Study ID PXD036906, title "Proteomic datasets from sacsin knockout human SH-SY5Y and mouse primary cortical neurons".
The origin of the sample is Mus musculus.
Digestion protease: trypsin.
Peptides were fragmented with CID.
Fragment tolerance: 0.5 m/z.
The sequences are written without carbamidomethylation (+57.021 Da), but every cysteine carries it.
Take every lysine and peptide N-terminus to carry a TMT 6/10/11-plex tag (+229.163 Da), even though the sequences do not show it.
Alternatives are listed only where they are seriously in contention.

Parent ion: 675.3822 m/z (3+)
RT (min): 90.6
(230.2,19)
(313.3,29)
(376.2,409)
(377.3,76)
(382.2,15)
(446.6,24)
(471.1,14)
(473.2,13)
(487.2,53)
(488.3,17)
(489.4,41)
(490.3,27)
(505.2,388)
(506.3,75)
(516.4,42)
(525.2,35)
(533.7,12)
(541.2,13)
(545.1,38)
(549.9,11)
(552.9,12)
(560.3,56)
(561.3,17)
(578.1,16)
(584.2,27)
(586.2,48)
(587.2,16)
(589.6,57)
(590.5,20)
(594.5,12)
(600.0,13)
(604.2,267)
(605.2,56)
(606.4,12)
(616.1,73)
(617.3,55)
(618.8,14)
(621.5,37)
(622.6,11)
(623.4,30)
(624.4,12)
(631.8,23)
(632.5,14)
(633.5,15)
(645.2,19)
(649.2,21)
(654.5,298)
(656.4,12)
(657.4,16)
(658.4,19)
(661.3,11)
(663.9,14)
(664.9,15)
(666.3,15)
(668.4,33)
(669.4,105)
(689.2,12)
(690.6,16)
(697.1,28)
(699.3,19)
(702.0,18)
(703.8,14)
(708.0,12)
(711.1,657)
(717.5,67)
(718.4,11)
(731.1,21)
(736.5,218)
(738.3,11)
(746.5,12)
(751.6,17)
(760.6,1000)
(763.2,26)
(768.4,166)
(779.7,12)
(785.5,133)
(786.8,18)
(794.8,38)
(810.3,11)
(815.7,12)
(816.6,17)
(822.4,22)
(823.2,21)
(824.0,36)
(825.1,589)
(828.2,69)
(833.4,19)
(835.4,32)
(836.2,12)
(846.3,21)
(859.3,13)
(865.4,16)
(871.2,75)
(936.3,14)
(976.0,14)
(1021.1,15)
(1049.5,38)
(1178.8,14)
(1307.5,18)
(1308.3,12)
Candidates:
- NSFSGLTIEEIVEK (confident)
PTMs: only the fixed ones; Chemical formula: C85[13C]8H152N18[15N]2O29; Calculated monoisotopic mass: 2023.1243 Da; Matched intensity: 67%; Backbone bonds with an ion: 6 of 13; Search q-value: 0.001; Source protein: E3 ubiquitin-protein ligase TTC3 (Ttc3, O88196); Species: Mus musculus; Observed mass: 2023.125 Da; Stretches of unproven order: N1-L6, T7-I8
Matched peaks:
m/z 376.2: y(1)
m/z 505.2: y(2)
m/z 604.2: y(3)
m/z 717.5: y(4)
m/z 835.4: b(6)
m/z 1049.5: b(8)
m/z 525.2: b(8)^2
m/z 654.5: b(10)^2
m/z 711.1: b(11)^2
m/z 760.6: b(12)^2
m/z 825.1: b(13)^2
m/z 487.2: y(2)-H2O
m/z 560.3: b(3)-H2O
m/z 516.4: b(8)-H2O^2
m/z 669.4: parent-H2O^3
m/z 377.3: y(1)+i
m/z 488.3: y(2)-H2O+i
m/z 506.3: y(2)+i
m/z 561.3: b(3)-H2O+i
m/z 605.2: y(3)+i
m/z 718.4: y(4)+i
m/z 836.2: b(6)+i